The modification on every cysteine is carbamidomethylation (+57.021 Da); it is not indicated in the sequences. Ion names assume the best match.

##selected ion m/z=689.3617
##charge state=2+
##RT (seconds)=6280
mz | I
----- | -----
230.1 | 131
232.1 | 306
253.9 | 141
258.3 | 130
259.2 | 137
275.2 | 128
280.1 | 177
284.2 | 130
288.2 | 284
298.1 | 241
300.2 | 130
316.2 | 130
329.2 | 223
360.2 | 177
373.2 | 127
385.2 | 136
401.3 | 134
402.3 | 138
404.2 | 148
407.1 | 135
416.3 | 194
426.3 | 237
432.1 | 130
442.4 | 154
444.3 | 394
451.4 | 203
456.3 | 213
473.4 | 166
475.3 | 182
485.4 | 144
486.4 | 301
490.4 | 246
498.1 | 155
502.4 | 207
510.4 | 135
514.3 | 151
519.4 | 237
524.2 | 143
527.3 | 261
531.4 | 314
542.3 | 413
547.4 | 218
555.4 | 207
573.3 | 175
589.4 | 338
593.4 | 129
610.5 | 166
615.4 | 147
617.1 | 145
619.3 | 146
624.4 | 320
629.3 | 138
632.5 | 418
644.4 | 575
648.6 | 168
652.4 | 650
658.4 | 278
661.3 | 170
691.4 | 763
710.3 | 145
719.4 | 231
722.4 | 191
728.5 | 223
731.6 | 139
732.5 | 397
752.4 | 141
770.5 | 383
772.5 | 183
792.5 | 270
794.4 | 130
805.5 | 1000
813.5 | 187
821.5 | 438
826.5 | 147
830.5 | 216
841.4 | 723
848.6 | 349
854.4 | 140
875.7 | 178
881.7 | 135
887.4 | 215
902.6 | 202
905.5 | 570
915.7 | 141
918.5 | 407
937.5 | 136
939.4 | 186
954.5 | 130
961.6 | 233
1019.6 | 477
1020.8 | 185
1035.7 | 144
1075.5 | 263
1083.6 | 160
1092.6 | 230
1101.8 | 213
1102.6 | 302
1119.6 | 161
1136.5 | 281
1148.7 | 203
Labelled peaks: 288.2 is y2, 691.4 is y5, 805.5 is y6, 918.5 is y7, 1019.6 is y8, 510.4 is y8²⁺, 1148.7 is y9, 230.1 is b3, 573.3 is b6
Match: ATGETLNPE(me)YLR
Reliability: 40%

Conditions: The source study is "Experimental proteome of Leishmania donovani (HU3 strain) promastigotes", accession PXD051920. Material from Leishmania donovani was analysed. Experimental condition: strain: HU3; material: promastigote cells; time: mid-logarithmic growth phase; medium: RPMI with 10% fetal bovine serum and hemin. Peptides were produced with trypsin as the protease. Instrument = LTQ Orbitrap Velos. Fragments were measured at unit resolution, so match them within 0.5 m/z.